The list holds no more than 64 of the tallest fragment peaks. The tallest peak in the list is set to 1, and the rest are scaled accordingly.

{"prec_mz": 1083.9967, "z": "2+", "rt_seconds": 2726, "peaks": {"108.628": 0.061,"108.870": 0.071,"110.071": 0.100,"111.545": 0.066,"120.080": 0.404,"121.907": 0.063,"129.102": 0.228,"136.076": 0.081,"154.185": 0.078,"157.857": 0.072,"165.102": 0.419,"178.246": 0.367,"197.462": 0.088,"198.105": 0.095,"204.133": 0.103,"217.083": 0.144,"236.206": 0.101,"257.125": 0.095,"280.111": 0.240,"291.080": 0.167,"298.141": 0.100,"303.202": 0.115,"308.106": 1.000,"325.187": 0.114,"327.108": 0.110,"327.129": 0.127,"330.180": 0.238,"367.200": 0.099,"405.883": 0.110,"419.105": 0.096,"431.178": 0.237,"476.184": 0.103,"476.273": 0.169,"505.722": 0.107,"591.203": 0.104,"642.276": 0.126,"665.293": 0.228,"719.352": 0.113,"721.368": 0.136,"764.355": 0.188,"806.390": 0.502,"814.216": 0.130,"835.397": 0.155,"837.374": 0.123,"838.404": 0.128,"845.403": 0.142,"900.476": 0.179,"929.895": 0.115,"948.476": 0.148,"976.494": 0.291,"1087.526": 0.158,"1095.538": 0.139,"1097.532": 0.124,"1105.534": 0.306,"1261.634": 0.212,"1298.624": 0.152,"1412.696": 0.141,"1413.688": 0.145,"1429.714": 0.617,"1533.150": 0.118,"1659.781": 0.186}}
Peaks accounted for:
y4 476.273
y6 719.352
y7 806.390
y9 976.494
y10 1105.534
y12 1261.634
y14 1429.714
y16 1659.781
b2 308.106
y10-H2O 1087.526
y14-NH3 1412.696
y15-NH3^2 764.355
a2 280.111
internal SE 217.083
internal PAGV 325.187
internal NKS 330.180
internal LSDD 431.178
internal C[Carbamidomethyl]LSD 476.184
Imm-F 120.080
y14-NH3+i 1413.688
Possible identities:
- FC[Carbamidomethyl]LSDDPAGVEGISENKSEL 90%
Chemical formula: C91H143N23O36S
Calculated mass: 2165.9787 Da
Error: +0.1 ppm
Intensity explained: 51%
Bond coverage: 9 of 19
Neutral mass: 2165.979 Da
Order taken from the database: F1-C2, L3-S4, P7-A8, G9-V10, G12-I13, E15-N16, K17-L20

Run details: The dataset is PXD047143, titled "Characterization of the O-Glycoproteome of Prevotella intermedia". Species of origin: Prevotella intermedia ATCC 25611 = DSM 20706. Enzyme used for proteolysis: trypsin. Instrument for these spectra: Orbitrap Fusion Lumos.